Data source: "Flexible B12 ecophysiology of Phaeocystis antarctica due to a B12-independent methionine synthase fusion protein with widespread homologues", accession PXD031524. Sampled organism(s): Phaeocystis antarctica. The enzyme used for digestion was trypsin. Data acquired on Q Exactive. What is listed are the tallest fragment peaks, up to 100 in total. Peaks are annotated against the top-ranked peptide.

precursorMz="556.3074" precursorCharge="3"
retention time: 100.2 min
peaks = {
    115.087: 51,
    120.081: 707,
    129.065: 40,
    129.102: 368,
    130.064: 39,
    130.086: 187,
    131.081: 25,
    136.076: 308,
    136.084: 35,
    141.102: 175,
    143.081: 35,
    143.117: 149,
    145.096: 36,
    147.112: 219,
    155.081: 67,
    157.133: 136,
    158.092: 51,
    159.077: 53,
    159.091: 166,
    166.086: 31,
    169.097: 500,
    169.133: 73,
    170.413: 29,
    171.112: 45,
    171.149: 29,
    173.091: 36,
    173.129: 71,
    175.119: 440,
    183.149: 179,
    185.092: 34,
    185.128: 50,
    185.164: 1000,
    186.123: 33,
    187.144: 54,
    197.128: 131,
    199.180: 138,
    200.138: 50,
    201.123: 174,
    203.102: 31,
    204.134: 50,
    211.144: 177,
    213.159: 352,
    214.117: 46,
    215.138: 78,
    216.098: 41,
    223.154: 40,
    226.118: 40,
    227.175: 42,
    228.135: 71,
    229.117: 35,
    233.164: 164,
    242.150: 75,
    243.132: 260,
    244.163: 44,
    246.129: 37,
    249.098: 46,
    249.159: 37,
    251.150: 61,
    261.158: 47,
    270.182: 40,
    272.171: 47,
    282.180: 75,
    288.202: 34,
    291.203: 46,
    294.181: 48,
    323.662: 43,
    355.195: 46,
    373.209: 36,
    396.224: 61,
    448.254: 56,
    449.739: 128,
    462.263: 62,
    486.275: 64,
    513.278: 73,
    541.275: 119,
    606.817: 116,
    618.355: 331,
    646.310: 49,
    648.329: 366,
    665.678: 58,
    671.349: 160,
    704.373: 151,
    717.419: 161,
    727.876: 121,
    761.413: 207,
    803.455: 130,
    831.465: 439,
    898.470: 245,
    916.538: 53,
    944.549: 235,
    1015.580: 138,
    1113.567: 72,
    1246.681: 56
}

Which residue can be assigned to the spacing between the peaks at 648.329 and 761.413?
The two peaks differ by 113.084; this matches leucine or isoleucine (L/I), residue mass 113.084.

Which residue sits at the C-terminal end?
Arginine, i.e. R.

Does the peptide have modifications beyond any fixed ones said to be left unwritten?
No, none.

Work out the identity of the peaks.
y1-NH3 = 158.092, y1 = 175.119, a2 = 185.164, b2 = 213.159, y8++ = 449.739, y4 = 462.263, y11++ = 606.817, y6 = 648.329, y13++ = 727.876, y7 = 761.413, y8 = 898.470, y10 = 1113.567

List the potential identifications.
LVLEVSQHLGESTVR [almost certain, 99%]

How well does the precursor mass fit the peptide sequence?
-2.8 ppm, based on a calculated m/z of 556.3089.

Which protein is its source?
ATP synthase subunit beta (PANT1444_LOCUS20575, A0A7S0I4T9), residues 63 to 77.

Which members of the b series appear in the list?
b2.

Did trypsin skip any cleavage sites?
No missed sites.